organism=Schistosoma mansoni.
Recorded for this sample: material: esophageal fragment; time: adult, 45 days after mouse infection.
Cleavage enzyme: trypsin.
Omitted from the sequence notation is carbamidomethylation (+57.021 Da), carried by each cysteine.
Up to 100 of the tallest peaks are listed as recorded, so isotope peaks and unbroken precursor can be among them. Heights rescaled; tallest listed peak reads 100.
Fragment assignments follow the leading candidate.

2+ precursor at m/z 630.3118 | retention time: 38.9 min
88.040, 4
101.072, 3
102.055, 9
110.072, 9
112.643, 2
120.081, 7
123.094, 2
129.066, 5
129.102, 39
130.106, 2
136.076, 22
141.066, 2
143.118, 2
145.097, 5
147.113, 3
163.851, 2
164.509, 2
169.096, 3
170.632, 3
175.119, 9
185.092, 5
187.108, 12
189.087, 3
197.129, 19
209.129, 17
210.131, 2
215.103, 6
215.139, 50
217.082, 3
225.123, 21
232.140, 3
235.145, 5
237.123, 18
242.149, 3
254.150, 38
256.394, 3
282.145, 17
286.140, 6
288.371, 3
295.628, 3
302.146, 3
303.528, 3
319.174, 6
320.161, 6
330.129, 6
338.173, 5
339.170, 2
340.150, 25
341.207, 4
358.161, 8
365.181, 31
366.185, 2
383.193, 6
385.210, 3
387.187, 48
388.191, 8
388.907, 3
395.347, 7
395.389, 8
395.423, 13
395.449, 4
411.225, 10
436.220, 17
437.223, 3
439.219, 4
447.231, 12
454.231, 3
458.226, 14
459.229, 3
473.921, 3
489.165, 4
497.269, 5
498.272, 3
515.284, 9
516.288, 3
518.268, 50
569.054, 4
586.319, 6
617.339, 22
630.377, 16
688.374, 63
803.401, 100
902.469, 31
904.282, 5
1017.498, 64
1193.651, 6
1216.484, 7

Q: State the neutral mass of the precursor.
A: Neutral mass: 1258.609 Da; formula: (m/z − 1.00728) × 2.

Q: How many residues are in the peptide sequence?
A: Residues: 12.

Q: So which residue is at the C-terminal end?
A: The residue is arginine (R).

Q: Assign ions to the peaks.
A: 175.119 y1 +R, 232.140 y2 +G, 319.174 y3 +S, 447.231 y4 +Q, 518.268 y5 +A, 617.339 y6 +V, 688.374 y7 +A, 803.401 y8 +D, 902.469 y9 +V, 1017.498 y10 +D, 358.161 b3 +EID, 302.146 y3-NH3, 225.123 b2-H2O, 340.150 b3-H2O, 439.219 b4-H2O, 102.055 a1, 215.139 a2, 187.108 int. DV-CO, 215.103 int. DV, 242.149 int. AVA, 286.140 int. VDA, 330.129 int. DVD, 385.210 int. VDAV, 88.040 immonium D, 101.072 immonium Q

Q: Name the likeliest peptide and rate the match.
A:
1) EIDVDAVAQSGR - 90%

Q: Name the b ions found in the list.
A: b3.

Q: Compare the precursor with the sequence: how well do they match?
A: The expected m/z is 630.3149, making the error -5.0 ppm.

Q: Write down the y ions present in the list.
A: y1, y2, y3, y4, y5, y6, y7, y8, y9 and y10.